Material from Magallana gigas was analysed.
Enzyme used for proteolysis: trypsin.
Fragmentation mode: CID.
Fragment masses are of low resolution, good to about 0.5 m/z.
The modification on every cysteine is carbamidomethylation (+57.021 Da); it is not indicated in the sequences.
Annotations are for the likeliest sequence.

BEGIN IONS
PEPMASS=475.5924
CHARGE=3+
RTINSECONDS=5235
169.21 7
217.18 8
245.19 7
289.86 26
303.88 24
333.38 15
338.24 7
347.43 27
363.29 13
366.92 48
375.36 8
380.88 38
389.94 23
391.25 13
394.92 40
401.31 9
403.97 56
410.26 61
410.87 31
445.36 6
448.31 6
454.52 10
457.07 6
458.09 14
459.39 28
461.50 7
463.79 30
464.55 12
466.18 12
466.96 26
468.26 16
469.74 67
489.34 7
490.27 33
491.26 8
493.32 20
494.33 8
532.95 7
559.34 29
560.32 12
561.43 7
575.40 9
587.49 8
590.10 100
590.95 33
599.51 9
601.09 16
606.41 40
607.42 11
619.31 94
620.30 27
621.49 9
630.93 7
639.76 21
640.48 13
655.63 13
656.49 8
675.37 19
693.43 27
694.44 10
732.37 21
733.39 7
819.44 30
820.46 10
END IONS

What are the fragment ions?
375.36 [y3], 490.27 [y4], 619.31 [y5], 732.37 [y6], 366.92 [y6++], 819.44 [y7], 410.26 [y7++], 466.96 [y8++], 493.32 [b4], 606.41 [b5], 303.88 [b5++], 693.43 [b6], 347.43 [b6++], 403.97 [b7++], 468.26 [b8++], 575.40 [b10++], 639.76 [b11++], 675.37 [b6-H2O], 338.24 [b6-H2O++], 394.92 [b7-H2O++], 459.39 [b8-H2O++], 630.93 [b11-H2O++], 469.74 [precursor-H2O+++], 491.26 [y4 iso1], 494.33 [b4 iso1], 607.42 [b5 iso1], 620.30 [y5 iso1], 694.44 [b6 iso1], 733.39 [y6 iso1], 820.46 [y7 iso1]

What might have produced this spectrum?
1. LHEILSLEDVEK 99%

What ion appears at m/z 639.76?
The peak at m/z 639.76 is b11++: the first 11 residues (LHEILSLEDVE), charge 2+.

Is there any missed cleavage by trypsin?
No site was missed.

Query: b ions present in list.
b4, b5, b6, b7, b8, b10 and b11.

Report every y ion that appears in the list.
y3, y4, y5, y6, y7 and y8.